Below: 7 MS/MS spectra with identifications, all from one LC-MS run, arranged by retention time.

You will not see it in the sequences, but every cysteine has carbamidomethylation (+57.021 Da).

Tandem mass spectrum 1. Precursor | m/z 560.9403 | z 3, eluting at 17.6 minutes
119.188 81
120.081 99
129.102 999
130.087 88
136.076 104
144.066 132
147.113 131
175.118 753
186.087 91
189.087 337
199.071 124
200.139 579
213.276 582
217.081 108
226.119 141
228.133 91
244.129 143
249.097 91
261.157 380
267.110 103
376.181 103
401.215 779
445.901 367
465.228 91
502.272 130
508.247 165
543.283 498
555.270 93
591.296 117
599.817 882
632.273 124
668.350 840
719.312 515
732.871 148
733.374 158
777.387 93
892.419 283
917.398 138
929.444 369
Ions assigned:
mz,ion
175.118,y1
502.272,y4
929.444,y8
465.228,y8++
543.283,y9++
599.817,y10++
668.350,y11++
445.901,y11+++
732.871,y12++
217.081,b2
591.296,y10-NH3++
199.071,b2-H2O
189.087,a2
555.270,p-NH3+++
249.097,int(EH-H2O)
267.110,int(EH)
733.374,y12++ 13C
Peptide: DTEHIRPNSENVNR (almost certain, 99%)
Mods: none | Cleavages seen: 7 of 13 | Protein match: Uncharacterized protein (DPMN_185132, A0A9D4DLL6) | Location: 490-503 | Measured neutral mass: 1679.799 Da | Residues whose order the peaks leave open: D1-T2, P7-E10, N11-N13

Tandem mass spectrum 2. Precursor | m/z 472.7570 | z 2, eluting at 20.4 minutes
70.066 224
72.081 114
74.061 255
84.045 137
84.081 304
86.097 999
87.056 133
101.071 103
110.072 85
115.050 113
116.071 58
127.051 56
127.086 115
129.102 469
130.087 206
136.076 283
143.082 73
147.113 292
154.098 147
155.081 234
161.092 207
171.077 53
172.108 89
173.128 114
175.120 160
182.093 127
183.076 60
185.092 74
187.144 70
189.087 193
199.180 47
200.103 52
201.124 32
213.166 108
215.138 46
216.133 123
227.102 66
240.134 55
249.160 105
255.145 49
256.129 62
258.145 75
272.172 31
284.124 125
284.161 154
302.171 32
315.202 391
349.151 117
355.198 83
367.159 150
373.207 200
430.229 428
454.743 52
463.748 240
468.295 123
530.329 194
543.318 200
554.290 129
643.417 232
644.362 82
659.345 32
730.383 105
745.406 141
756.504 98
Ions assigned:
mz,ion
147.113,y1
373.207,y3
430.229,y4
543.318,y5
644.362,y6
745.406,y7
200.103,b2
129.102,y1-H2O
130.087,y1-NH3
258.145,y2-H2O
355.198,y3-H2O
182.093,b2-H2O
183.076,b2-NH3
284.124,b3-NH3
554.290,b6-H2O
101.071,a1
172.108,a2
463.748,p-H2O++
70.066,imm. P
74.061,imm. T
84.045,imm. E-H2O
84.081,imm. K-NH3
86.097,imm. L/I
Peptide: QATTLGPEK (almost certain, 99%)
Mods: none | Cleavages seen: 6 of 8 | Protein match: Large ribosomal subunit protein uL10 (DPMN_073037, A0A9D4HDA6) | Location: 39-47 | Measured neutral mass: 943.499 Da | Residues whose order the peaks leave open: Q1-A2, P7-E8
Likely interfering peptide: TSLLSKPAK/2 at m/z 472.79, with b2 189.087, b3 302.171, y3 315.202, y5 530.329, y6 643.417

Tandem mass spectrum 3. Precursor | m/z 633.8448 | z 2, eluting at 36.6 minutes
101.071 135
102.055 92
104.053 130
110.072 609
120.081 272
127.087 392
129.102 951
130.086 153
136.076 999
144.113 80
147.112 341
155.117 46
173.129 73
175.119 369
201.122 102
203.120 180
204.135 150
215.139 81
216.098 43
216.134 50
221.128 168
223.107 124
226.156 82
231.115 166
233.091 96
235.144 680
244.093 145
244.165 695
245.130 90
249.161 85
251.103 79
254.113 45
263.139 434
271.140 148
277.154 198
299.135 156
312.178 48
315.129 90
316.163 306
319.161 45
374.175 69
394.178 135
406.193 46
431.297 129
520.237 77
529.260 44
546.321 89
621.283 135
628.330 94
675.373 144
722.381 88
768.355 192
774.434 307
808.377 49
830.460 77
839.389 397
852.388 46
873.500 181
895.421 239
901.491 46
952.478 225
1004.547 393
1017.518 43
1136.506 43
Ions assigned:
mz,ion
147.112,y1
431.297,y4
546.321,y5
675.373,y6
774.434,y7
873.500,y8
1004.547,y9
263.139,b2
394.178,b3
129.102,y1-H2O
130.086,y1-NH3
245.130,b2-H2O
235.144,a2
102.055,imm. E
104.053,imm. M
136.076,imm. Y
Peptide: YVMVVEDGKVK (almost certain, 99%)
Mods: none | Cleavages seen: 7 of 10 | Protein match: Peroxiredoxin-5 (DPMN_086553, A0A9D4KR41) | Location: 157-167 | Measured neutral mass: 1265.675 Da | Residues whose order the peaks leave open: Y1-V2, G8-V10

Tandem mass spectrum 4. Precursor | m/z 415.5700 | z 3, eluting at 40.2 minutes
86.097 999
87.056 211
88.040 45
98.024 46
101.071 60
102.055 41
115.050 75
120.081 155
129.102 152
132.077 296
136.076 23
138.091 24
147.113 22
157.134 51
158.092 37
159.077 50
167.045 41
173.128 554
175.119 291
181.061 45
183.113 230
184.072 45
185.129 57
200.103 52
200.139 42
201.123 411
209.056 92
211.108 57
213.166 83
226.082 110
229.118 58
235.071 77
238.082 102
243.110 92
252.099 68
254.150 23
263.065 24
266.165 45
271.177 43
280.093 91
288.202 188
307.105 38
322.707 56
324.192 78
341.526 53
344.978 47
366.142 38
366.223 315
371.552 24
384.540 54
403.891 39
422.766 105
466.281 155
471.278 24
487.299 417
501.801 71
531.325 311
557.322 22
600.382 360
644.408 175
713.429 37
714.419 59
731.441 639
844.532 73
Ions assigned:
mz,ion
175.119,y1
288.202,y2
531.325,y4
266.165,y4++
644.408,y5
322.707,y5++
731.441,y6
366.223,y6++
422.766,y7++
466.281,y8++
501.801,y9++
243.110,b2
158.092,y1-NH3
271.177,y2-NH3
200.139,y3-NH3++
713.429,y6-H2O
714.419,y6-NH3
557.322,y10-NH3++
226.082,b2-NH3
87.056,a1
159.077,int(AS)
173.128,int(SI-CO)
183.113,int(SI-H2O)
200.103,int(QA)
201.123,int(SI)
229.118,int(LD)
86.097,imm. L/I
88.040,imm. D
101.071,imm. Q
Peptide: NQASISLDKLR (almost certain, 99%)
Mods: none | Cleavages seen: 8 of 10 | Protein match: SH3 domain-containing protein (DPMN_053026, A0A9D4CMY5) | Location: 50-60 | Measured neutral mass: 1243.688 Da | Residues whose order the peaks leave open: N1-Q2, D8-K9

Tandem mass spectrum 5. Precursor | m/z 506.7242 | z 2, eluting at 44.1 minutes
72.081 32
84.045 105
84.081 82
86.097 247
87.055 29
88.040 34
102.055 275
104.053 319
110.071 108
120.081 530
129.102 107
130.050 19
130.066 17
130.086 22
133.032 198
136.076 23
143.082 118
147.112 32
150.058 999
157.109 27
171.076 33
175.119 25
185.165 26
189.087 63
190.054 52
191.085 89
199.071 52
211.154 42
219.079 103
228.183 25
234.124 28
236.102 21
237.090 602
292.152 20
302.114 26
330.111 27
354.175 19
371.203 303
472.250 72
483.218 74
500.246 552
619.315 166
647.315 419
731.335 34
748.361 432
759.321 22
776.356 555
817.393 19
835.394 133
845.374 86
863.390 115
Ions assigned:
mz,ion
150.058,y1
237.090,y2
371.203,b3
500.246,b4
647.315,b5
776.356,b6
863.390,b7
219.079,y2-H2O
354.175,b3-NH3
483.218,b4-NH3
845.374,b7-H2O
228.183,a2
472.250,a4
619.315,a5
748.361,a6
835.394,a7
72.081,imm. V
84.045,imm. E-H2O
88.040,imm. D
102.055,imm. E
104.053,imm. M
120.081,imm. F
Peptide: RVDEFESM (almost certain, 99%)
Mods: none | Cleavages seen: 5 of 7 | Protein match: FERM domain-containing protein (DPMN_055454, A0A9D4CQT9) | Location: 559-566 | Measured neutral mass: 1011.434 Da | Residues whose order the peaks leave open: R1-D3

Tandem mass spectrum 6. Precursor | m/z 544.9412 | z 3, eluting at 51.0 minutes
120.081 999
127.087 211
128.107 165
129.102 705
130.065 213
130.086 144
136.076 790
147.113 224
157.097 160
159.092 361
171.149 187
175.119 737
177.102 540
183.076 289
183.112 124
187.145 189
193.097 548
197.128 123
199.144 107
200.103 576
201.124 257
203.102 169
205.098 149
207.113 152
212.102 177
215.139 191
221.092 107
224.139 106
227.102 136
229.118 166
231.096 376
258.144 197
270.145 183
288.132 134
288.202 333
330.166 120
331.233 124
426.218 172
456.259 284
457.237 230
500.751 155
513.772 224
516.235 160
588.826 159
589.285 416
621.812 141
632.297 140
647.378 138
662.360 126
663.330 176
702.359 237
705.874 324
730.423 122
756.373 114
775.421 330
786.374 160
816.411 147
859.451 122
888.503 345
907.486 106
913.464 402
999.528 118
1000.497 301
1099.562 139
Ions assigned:
mz,ion
175.119,y1
426.218,y3
589.285,y4
702.359,y5
816.411,y6
913.464,y7
457.237,y7++
1000.497,y8
500.751,y8++
1099.562,y9
205.098,b2
288.132,b3-H2O
177.102,a2
330.166,int(TEV)
120.081,imm. F
136.076,imm. Y
Peptide: GFTEVVSPNIYNHR (almost certain, 99%)
Mods: none | Cleavages seen: 9 of 13 | Protein match: threonine--tRNA ligase (DPMN_048285, A0A9D4DAY6) | Location: 342-355 | Measured neutral mass: 1631.802 Da | Residues whose order the peaks leave open: G1-F2, T3-V5, N12-H13

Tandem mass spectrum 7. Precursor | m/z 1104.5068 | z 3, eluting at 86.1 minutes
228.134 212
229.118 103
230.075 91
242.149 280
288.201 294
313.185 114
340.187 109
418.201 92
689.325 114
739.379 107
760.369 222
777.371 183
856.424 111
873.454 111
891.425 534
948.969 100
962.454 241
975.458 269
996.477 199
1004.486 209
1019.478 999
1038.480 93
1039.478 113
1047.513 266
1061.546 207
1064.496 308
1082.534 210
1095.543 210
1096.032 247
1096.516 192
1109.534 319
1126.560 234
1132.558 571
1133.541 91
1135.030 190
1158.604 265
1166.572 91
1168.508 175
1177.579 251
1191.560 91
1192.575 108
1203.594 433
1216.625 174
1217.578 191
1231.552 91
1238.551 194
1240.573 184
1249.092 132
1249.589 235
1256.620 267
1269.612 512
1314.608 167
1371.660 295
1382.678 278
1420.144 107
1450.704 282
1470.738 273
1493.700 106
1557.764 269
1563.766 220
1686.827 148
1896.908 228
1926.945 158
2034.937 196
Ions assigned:
mz,ion
689.325,y5
760.369,y6
873.454,y7
1004.486,y8
1132.558,y9
1269.612,y10
1382.678,y11
1926.945,y16
1135.030,y19++
1191.560,y20++
1249.092,y21++
228.134,b2
856.424,y7-NH3
1240.573,y21-NH3++
1249.589,y21++ 13C
Peptide: LNDDEDIDIDNITDNDVIHQMLAWEAQR (highly likely, 90%)
Mods: none | Cleavages seen: 12 of 27 | Protein match: VWFA domain-containing protein (DPMN_113923, A0A9D4KJ73) | Location: 342-369 | Measured neutral mass: 3310.499 Da | Residues whose order the peaks leave open: L1-N2, D3-I7, D10-I12, T13-V17, W24-R28

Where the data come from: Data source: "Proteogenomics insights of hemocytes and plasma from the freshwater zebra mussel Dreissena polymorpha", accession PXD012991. The sample originates from Dreissena polymorpha. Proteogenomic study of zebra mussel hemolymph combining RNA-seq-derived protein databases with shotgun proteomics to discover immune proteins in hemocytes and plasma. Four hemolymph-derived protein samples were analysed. The proteins underwent trypsin digestion. Source instrument: Q Exactive.